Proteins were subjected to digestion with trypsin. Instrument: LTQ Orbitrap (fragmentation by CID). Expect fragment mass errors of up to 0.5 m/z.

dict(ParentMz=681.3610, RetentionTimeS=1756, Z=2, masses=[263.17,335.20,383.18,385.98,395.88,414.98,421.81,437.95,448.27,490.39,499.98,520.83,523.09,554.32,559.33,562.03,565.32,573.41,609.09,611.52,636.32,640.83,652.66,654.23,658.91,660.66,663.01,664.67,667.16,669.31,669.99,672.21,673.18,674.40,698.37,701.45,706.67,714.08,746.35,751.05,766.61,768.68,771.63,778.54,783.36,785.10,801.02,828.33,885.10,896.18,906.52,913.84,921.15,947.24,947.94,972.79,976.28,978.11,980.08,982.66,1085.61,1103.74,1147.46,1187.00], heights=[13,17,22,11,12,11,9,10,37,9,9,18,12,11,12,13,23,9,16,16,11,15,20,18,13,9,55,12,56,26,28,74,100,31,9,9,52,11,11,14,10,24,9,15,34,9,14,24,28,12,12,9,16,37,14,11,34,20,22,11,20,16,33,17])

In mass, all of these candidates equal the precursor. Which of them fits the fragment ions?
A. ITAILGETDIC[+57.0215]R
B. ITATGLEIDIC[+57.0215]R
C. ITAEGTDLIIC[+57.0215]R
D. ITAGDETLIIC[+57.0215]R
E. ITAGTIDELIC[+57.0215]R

Best fit: C

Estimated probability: 0.99
Assigned peaks: y2 335.20; y3 448.27; b6 573.41; p-H2O²⁺ 672.21; p-NH3²⁺ 673.18; b8-H2O 783.36; y8 947.24; y10 1147.46